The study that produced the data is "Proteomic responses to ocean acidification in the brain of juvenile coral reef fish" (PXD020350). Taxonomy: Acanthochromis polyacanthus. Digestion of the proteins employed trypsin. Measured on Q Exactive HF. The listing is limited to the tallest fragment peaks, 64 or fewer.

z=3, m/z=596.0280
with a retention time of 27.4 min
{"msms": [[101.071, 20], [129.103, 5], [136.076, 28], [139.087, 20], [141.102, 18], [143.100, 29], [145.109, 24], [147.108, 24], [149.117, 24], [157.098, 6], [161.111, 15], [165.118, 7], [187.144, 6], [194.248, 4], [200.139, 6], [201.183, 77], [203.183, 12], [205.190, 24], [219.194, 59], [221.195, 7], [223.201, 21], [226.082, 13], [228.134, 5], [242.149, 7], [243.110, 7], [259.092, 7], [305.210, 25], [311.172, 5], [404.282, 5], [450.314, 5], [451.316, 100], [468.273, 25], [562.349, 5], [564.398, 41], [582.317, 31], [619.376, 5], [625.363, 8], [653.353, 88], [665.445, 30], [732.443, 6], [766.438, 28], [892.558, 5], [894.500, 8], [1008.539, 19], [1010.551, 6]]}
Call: [iTRAQ8plex]-YGGALQNLTLK[iTRAQ8plex]
How sure: almost certain
Could also be: none in contention
Chemical formula: C67[13C]14H136N20[15N]2O22 | Precursor mass error: +0.7 ppm | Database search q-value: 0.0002 | From protein: AP-2 complex subunit alpha (A0A3Q1FPB4) | Observed mass: 1785.062 Da | Order not shown by the fragments: none
Ions assigned: [(101.071, "imm. Q"), (136.076, "imm. Y"), (200.139, "NL-CO internal"), (228.134, "NL internal"), (242.149, "LQ internal"), (243.110, "QN internal"), (305.210, "whole tag"), (451.316, "y_1"), (468.273, "b_1"), (564.398, "y_2"), (582.317, "b_3"), (653.353, "b_4"), (665.445, "y_3"), (766.438, "b_5"), (894.500, "b_6"), (1008.539, "b_7")]